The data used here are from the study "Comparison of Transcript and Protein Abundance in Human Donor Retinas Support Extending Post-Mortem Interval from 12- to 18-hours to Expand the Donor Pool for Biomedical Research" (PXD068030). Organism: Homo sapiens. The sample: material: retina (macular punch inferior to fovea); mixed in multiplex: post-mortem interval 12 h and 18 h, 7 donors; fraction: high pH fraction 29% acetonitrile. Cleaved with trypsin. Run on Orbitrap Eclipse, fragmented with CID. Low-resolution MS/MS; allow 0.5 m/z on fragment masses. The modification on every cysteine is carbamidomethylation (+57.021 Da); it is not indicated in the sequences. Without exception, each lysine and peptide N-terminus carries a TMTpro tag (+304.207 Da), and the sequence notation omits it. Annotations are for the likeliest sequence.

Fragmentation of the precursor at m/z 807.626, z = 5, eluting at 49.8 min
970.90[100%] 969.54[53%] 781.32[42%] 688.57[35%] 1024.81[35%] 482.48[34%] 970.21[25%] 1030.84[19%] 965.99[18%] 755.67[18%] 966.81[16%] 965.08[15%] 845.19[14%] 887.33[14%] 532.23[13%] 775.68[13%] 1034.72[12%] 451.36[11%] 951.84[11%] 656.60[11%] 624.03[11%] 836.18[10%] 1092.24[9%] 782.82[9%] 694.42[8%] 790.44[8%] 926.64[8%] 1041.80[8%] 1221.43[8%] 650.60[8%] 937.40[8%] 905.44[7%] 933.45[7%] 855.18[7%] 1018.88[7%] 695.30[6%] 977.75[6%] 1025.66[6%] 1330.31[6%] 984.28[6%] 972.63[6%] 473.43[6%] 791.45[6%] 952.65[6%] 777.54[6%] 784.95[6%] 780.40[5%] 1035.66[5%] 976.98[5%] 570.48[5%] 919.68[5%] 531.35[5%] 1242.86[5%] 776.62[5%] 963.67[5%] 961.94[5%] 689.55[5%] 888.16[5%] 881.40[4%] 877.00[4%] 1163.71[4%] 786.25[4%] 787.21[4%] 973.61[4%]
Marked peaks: 694.42 (y3+), 1041.80 (y12++), 1092.24 (y13++), 782.82 (y14+++), 1330.31 (y17++), 887.33 (y17+++), 1024.81 (y21+++), 531.35 (b2+), 963.67 (b3+), 482.48 (b3++), 624.03 (b6++), 688.57 (b7++), 845.19 (b10++), 926.64 (b11++), 976.98 (b12++), 1034.72 (b13++), 1163.71 (b15++), 1221.43 (b16++), 1030.84 (b19+++), 790.44 (y4-H2O+)
Leading candidate: LLKPGEEPSEYTDEEDTKDHNKQD (confidence 0.99)
Modified residues: only the fixed ones; Matched intensity: 33%; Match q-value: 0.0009; Protein: Membrane-associated progesterone receptor component 2 (PGRMC2, O15173); Observed mass: 4033.094 Da